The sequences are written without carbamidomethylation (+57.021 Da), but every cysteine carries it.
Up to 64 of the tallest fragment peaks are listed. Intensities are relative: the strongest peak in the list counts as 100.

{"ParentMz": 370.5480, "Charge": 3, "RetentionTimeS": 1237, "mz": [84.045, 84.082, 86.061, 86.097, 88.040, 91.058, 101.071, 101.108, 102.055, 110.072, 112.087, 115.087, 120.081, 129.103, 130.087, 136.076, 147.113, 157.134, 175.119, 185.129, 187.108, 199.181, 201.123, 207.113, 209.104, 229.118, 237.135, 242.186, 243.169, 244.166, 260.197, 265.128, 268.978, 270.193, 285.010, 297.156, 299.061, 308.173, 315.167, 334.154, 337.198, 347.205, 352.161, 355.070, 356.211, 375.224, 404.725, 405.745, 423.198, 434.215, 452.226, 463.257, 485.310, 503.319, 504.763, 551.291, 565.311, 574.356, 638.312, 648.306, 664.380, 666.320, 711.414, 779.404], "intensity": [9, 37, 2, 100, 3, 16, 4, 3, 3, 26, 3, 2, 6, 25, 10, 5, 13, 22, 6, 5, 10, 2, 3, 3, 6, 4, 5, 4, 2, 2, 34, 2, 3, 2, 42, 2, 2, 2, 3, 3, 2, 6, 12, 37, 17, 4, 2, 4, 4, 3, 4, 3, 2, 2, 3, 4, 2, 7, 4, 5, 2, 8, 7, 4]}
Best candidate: ALDVHAKDLK
Confidence: 0.99
Alternative assignments: none in contention
Molecular formula: C49H84N14O15
Monoisotopic mass: 1108.6241 Da
Precursor mass error: -1.7 ppm
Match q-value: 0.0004
Residues whose order the peaks leave open: A1-L2
Fragment assignments:
147.113,y1
260.197,y2
375.224,y3
503.319,y4
574.356,y5
711.414,y6
356.211,y6^2
405.745,y7^2
463.257,y8^2
185.129,b2
129.103,y1-18
130.087,y1-17
242.186,y2-18
243.169,y2-17
485.310,y4-18
347.205,y6-18^2
157.134,a2
201.123,internal LD-28
209.104,internal HA
229.118,internal LD
237.135,internal VH
308.173,internal VHA
315.167,internal AKD
337.198,internal HAK
352.161,internal DVH
423.198,internal DVHA
452.226,internal HAKD
84.082,K-17 immonium
86.097,L/I immonium
88.040,D immonium
101.108,K immonium
110.072,H immonium

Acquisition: The protein sample was treated with trypsin for digestion. Instrument: Q Exactive HF, HCD.